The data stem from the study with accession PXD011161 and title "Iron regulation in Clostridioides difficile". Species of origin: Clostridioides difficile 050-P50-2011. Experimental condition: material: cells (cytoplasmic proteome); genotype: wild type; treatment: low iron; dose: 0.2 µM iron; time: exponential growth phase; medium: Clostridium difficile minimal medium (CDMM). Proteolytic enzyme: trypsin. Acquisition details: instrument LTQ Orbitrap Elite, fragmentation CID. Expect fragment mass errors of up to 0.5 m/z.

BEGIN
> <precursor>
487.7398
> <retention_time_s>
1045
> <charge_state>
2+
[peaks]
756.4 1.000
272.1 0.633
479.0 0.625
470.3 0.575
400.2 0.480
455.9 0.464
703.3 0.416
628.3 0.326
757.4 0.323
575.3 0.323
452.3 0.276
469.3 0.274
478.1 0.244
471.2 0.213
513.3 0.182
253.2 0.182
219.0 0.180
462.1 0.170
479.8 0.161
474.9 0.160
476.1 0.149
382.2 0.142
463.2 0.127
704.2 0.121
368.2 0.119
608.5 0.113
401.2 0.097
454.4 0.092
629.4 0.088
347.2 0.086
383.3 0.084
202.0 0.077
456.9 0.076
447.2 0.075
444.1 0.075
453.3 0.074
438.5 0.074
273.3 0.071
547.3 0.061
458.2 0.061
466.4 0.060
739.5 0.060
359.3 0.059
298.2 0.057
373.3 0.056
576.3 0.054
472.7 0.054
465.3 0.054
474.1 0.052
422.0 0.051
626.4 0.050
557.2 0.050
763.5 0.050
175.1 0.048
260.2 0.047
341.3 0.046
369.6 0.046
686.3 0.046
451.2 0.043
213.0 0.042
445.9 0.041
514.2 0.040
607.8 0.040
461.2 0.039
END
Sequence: AM(+15.99)QDIQPR
Conf.: high
Other candidates: none
Modified residues: oxidation on M2 | Elemental formula: C39H67N13O14S | Precursor error: -0.1 ppm | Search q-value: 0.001 | Stretches of unproven order: none
Annotated peaks:
- y1, 175.1
- b2, 219.0
- y2, 272.1
- b3, 347.2
- y3-H2O, 382.2
- y3, 400.2
- y3 isotope, 401.2
- b4-H2O, 444.1
- y7 2+, 452.3
- b4, 462.1
- p-H2O 2+, 479.0
- y4, 513.3
- y4 isotope, 514.2
- b5-H2O, 557.2
- b5, 575.3
- b5 isotope, 576.3
- y5, 628.3
- y5 isotope, 629.4
- b6-NH3, 686.3
- b6, 703.3
- b6 isotope, 704.2
- y6, 756.4
- y6 isotope, 757.4